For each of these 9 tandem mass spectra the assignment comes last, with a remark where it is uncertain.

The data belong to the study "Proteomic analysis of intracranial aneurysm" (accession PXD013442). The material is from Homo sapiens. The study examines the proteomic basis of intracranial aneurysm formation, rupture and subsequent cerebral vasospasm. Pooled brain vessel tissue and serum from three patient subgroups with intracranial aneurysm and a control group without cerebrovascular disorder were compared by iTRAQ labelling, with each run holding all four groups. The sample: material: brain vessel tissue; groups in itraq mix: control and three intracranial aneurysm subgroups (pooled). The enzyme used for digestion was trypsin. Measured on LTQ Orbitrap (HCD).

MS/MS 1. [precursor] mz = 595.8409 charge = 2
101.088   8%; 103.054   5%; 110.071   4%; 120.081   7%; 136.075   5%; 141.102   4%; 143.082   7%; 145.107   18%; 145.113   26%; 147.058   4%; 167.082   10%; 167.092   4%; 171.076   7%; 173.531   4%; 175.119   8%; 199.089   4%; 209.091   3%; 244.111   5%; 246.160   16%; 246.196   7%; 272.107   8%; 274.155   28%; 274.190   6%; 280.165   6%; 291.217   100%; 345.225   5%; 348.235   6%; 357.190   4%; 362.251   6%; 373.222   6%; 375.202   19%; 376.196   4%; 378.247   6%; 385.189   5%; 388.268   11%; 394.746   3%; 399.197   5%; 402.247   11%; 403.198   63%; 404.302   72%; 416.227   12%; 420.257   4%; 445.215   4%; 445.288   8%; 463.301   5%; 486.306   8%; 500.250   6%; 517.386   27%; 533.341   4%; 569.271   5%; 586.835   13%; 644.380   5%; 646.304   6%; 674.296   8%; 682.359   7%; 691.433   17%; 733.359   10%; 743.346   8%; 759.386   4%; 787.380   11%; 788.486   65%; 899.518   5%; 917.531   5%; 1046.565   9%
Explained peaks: y1+ +K[+144.1021] (291.217); y2+ +L (404.302); y3+ +L (517.386); y4+ +C[+71.0371] (691.433); y5+ +P (788.486); y5++ (394.746); y6+ +E (917.531); b1+ +[+144.1021]-E (274.155); b2+ +E (403.198); b3+ +P (500.250); b4+ +C[+71.0371] (674.296); b5+ +L (787.380); y1-NH3+ (274.190); y6-H2O+ (899.518); b2-H2O+ (385.189); a1+ (246.160); a2+ (375.202); a4+ (646.304); a5+ (759.386); precursor-H2O++ (586.835); int(PC[+71.0371]-CO) (244.111); int(PC[+71.0371]) (272.107)
Call: [+144.1021]-EEPC[+71.0371]LLK[+144.1021]
P(correct): 0.90
Bonds covered: 6 of 6; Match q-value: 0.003; Precursor neutral mass: 1189.667 Da

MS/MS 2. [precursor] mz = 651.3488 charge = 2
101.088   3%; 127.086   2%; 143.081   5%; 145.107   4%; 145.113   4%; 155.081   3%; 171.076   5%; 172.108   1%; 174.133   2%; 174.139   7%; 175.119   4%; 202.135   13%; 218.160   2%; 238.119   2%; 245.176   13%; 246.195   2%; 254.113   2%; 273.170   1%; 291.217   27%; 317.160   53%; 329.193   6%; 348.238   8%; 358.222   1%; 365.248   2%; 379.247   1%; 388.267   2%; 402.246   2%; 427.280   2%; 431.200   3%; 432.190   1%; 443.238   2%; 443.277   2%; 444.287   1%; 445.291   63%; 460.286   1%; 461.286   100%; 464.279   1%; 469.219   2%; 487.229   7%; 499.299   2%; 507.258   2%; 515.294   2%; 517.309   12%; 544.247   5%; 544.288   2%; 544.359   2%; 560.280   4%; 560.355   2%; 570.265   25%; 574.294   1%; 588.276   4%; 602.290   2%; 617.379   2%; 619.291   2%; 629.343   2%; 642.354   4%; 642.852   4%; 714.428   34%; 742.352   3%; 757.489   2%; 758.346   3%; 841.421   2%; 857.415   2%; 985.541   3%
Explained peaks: y1+ +K[+144.1021] (291.217); y2+ +G (348.238); y3+ +P[+15.9949] (461.286); y4+ +V (560.355); y5+ +G (617.379); y6+ +P (714.428); y9+ +P[+15.9949]GT (985.541); b2+ +[+144.1021]-GD (317.160); b4+ +P[+15.9949]G (487.229); b5+ +T (588.276); b7+ +PG (742.352); b8+ +V (841.421); y3-H2O+ (443.277); b4-H2O+ (469.219); b5-H2O+ (570.265); a5+ (560.280); precursor-H2O++ (642.354); int(PG-CO) (127.086); int(P[+15.9949]G-CO) (143.081); int(PG) (155.081); int(P[+15.9949]G) (171.076); precursor-H2O++ isotope (642.852)
Call: [+144.1021]-GDP[+15.9949]GTPGVP[+15.9949]GK[+144.1021]
P(correct): 0.70
Other candidates: [+144.1021]-GDP[+15.9949]GTP[+15.9949]GVPGK[+144.1021] (0.05)
The fragments leave the site open.
Precursor neutral mass: 1300.683 Da

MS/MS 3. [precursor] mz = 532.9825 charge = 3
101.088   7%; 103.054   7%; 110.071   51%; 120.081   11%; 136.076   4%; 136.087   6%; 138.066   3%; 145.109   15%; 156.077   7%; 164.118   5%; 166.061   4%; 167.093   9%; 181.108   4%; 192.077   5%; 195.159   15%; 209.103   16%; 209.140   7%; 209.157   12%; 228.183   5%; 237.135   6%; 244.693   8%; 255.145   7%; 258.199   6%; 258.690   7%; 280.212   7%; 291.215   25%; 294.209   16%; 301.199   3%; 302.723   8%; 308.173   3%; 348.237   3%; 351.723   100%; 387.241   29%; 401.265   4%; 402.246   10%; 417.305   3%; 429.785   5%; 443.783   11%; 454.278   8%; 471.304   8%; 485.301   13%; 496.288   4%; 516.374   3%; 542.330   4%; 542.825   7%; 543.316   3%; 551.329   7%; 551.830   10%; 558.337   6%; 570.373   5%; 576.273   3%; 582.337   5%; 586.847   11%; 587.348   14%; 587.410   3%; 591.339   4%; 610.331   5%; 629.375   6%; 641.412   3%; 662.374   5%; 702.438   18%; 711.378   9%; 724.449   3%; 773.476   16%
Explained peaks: y2+ +HV (255.145); y5+ +AVA (496.288); y6+ +N (610.331); y7+ +T (711.378); b1+ +[+144.1021]-K[+144.1021] (417.305); b1++ (209.157); b2+ +V (516.374); b2++ (258.690); b3+ +A (587.410); b3++ (294.209); b4+ +D (702.438); b4++ (351.723); b5+ +A (773.476); b5++ (387.241); b6++ +L (443.783); b8++ +TN (551.329); b9++ +A (586.847); y2-H2O+ (237.135); y3-H2O+ (308.173); b7-H2O++ (485.301); int(AH-CO) (181.108); int(AH) (209.103); immonium H (110.071); tag ion (145.109); b9++ isotope (587.348)
Call: [+144.1021]-K[+144.1021]VADALTNAVAHV
P(correct): 0.99
Bonds covered: 10 of 12; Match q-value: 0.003; Precursor neutral mass: 1595.926 Da

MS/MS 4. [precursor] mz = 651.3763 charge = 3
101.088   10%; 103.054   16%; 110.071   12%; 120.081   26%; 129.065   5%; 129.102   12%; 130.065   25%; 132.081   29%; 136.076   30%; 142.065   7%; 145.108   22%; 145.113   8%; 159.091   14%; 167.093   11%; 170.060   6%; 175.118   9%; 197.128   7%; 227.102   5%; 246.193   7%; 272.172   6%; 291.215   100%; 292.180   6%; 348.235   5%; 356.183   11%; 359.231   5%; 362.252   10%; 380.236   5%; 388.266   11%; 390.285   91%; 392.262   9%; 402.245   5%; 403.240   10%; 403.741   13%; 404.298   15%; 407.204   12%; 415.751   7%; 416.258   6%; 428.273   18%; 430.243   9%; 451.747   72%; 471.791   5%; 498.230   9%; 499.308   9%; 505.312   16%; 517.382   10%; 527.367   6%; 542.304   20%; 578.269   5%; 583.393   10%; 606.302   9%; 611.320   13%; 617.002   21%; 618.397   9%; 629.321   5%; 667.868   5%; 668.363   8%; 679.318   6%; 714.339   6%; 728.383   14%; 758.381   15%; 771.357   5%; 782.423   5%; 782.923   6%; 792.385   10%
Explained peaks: y1+ +K[+144.1021] (291.215); y2+ +V (390.285); y3+ +D (505.312); y4+ +I (618.397); b1+ +[+144.1021]-F (292.180); b6++ (451.747); b9++ +GVY (611.320); b10++ +L (667.868); int(PREN[+0.9840]) (498.230); immonium F (120.081); immonium Y (136.076)
Call: [+144.1021]-FIPREN[+0.9840]GVYLIDVK[+144.1021]
P(correct): 0.95
Bonds covered: 7 of 13; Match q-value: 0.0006; Precursor neutral mass: 1951.107 Da

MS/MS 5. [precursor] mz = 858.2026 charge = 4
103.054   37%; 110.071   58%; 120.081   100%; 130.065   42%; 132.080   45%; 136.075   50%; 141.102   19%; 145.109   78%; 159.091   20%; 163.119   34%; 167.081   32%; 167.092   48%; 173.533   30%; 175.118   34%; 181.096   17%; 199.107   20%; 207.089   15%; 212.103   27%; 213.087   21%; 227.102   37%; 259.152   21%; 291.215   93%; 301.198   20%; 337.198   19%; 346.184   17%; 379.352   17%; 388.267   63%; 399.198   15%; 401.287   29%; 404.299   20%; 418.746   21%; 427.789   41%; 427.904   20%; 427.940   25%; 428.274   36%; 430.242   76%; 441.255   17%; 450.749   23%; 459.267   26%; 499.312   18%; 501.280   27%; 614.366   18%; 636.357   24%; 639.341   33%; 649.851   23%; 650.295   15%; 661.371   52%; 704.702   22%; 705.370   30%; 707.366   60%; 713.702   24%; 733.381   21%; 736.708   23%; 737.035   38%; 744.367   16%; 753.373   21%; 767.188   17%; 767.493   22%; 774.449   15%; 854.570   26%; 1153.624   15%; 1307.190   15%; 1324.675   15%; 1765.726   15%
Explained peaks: y1+ +R (175.118); y3+ +IL (401.287); y5+ +ME (661.371); y6+ +I (774.449); b1+ +[+144.1021]-N (259.152); b2+ +S (346.184); b3+ +L (459.267); b8++ (649.851); b9++ +N[+0.9840] (707.366); b14+++ (713.702); b3-H2O+ (441.255); immonium H (110.071); immonium F (120.081); immonium Y (136.075); tag ion (145.109)
Call: [+144.1021]-NSLFEYQK[+144.1021]N[+0.9840]NK[+144.1021]DSHSLTTNIMEILR picked at isotope +1
P(correct): 0.60
Other candidates: [+144.1021]-NSLFEYQK[+144.1021]NNK[+144.1021]DSHSLTTN[+0.9840]IMEILR picked at isotope +1 (0.10); [+144.1021]-NSLFEYQK[+144.1021]NNK[+144.1021]DSHSLTTNIMEILR picked at isotope +2 (0.10); [+144.1021]-NSLFEYQK[+144.1021]NN[+0.9840]K[+144.1021]DSHSLTTNIMEILR picked at isotope +1 (0.05)
The extra dalton could be deamidation or an isotope peak.
Precursor neutral mass: 3428.781 Da (M+1 peak)

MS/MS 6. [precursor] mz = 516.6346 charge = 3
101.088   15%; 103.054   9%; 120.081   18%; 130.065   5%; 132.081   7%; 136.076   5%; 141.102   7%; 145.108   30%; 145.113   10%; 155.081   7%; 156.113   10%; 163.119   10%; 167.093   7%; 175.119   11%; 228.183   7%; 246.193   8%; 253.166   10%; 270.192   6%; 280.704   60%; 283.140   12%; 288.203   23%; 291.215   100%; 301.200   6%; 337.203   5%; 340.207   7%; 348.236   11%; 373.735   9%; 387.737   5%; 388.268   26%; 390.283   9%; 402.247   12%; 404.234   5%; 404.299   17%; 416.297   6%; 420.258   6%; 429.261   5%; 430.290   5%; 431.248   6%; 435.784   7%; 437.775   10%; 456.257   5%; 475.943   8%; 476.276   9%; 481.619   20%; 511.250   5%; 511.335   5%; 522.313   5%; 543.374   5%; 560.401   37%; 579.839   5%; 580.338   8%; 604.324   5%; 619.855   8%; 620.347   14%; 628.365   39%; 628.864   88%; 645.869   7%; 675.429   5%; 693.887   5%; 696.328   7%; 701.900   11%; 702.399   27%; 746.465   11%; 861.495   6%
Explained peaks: y1+ +K[+144.1021] (291.215); y3+ +LR (560.401); y3++ (280.704); y4+ +D (675.429); y5+ +A (746.465); y5++ (373.735); y9++ (579.839); y10++ +P (628.365); y2-NH3+ (430.290); y3-NH3+ (543.374); y10-NH3++ (619.855); int(PGQ) (283.140); int(ADLR) (456.257); immonium F (120.081); tag ion (145.108); y9++ isotope (580.338); y10++ isotope (628.864)
Call: [+144.1021]-FPGQLNADLRK[+144.1021] picked at isotope +1
P(correct): 0.60
Other candidates: [+144.1021]-FPGQLN[+0.9840]ADLRK[+144.1021] (0.30)
The extra dalton could be deamidation or an isotope peak.
Precursor neutral mass: 1546.882 Da (M+1 peak)

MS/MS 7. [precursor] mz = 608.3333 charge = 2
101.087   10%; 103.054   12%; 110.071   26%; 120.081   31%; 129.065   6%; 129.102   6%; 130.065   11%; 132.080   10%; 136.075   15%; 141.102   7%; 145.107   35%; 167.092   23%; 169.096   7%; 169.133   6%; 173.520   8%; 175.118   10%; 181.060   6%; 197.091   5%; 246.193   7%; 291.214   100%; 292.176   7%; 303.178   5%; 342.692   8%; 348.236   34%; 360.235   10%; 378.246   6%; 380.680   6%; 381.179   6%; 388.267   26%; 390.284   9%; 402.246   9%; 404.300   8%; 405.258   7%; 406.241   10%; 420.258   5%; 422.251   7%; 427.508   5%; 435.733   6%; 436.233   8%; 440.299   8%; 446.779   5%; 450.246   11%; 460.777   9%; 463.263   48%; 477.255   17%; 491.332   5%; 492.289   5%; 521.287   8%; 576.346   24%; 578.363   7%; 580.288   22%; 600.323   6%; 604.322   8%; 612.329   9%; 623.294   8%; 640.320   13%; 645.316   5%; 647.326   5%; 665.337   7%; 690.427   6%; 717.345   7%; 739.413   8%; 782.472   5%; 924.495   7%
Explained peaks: y1+ +K[+144.1021] (291.214); y2+ +D[+57.0215] (463.263); y3+ +I (576.346); y4+ +Y (739.413); y6+ +AN (924.495); b1+ +[+144.1021]-F (292.176); b3+ +AN (477.255); b4+ +Y (640.320); b4-NH3+ (623.294); a4+ (612.329); immonium F (120.081); immonium Y (136.075); tag ion (145.107)
Call: [+144.1021]-FANYID[+57.0215]K[+144.1021]
P(correct): 0.50
Precursor neutral mass: 1214.652 Da

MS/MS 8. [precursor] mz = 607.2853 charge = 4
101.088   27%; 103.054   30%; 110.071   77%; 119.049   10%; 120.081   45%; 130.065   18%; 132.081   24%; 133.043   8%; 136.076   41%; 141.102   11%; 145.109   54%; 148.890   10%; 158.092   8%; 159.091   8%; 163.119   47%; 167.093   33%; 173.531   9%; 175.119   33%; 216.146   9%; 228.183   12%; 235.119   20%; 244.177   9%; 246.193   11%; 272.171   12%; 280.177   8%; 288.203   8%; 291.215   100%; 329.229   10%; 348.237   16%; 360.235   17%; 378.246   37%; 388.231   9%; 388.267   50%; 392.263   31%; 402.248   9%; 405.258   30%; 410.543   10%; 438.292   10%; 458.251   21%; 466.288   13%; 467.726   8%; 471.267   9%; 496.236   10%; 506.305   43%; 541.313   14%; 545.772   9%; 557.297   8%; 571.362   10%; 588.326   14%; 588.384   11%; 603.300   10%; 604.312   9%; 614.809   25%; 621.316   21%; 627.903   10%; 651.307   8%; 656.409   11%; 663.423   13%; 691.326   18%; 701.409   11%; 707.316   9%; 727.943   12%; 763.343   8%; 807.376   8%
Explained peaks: y1+ +R (175.119); y2+ +P (272.171); y3+ +W (458.251); y4+ +Y (621.316); y6+ +GE (807.376); b1+ +[+144.1021]-A (216.146); b2+ +I (329.229); b3+ +H (466.288); b8++ (557.297); b9++ +D (614.809); y1-NH3+ (158.092); y4-H2O+ (603.300); a3+ (438.292); immonium H (110.071); immonium F (120.081); immonium C(cam) (133.043); immonium Y (136.076); immonium W (159.091); tag ion (145.109)
Call: [+144.1021]-AIHC[+57.0215]PRPHDFEN[+0.9840]GEYWPR
P(correct): 0.85
Other candidates: [+144.1021]-AIHC[+57.0215]PRPHDFENGEYWPR picked at isotope +1 (0.05)
The extra dalton could be deamidation or an isotope peak.
Bonds covered: 10 of 17; Precursor neutral mass: 2425.112 Da

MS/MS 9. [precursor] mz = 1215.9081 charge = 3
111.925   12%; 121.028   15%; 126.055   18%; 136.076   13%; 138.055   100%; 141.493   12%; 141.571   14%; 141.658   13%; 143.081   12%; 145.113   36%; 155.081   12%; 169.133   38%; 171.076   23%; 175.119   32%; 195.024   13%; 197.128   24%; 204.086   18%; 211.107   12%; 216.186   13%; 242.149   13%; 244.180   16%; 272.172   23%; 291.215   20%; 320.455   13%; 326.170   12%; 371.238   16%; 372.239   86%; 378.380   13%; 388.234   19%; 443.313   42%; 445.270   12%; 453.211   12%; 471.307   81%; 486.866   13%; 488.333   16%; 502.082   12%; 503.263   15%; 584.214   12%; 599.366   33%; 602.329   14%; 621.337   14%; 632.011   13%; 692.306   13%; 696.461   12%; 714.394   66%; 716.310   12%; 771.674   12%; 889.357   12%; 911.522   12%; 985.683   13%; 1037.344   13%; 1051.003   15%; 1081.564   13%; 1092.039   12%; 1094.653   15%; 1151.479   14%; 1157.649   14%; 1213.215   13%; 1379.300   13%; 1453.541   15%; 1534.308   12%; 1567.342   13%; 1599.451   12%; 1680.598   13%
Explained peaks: y1+ +R (175.119); y2+ +P (272.172); y3+ +V (371.238); y5+ +SY (621.337); b1+ +[+144.1021]-V (244.180); b2+ +Q (372.239); b3+ +V (471.307); b4+ +Q (599.366); b5+ +D (714.394); a1+ (216.186); a3+ (443.313); int(PVE) (326.170); int(K[+144.1021]DN[+0.9840]) (503.263); int(VK[+144.1021]DN[+0.9840]) (602.329); immonium Y (136.076)
Call: [+144.1021]-VQVQDNEGC[+57.0215]PVEALVK[+144.1021]DN[+0.9840]GNGTYSC[+57.0215]SYVPR picked at isotope +1
P(correct): 0.40
Other candidates: [+144.1021]-VQVQDNEGC[+57.0215]PVEALVK[+144.1021]DNGN[+0.9840]GTYSC[+57.0215]SYVPR picked at isotope +1 (0.35); [+144.1021]-VQVQDN[+0.9840]EGC[+57.0215]PVEALVK[+144.1021]DNGNGTYSC[+57.0215]SYVPR picked at isotope +1 (0.10)
Precursor neutral mass: 3644.702 Da (M+1 peak)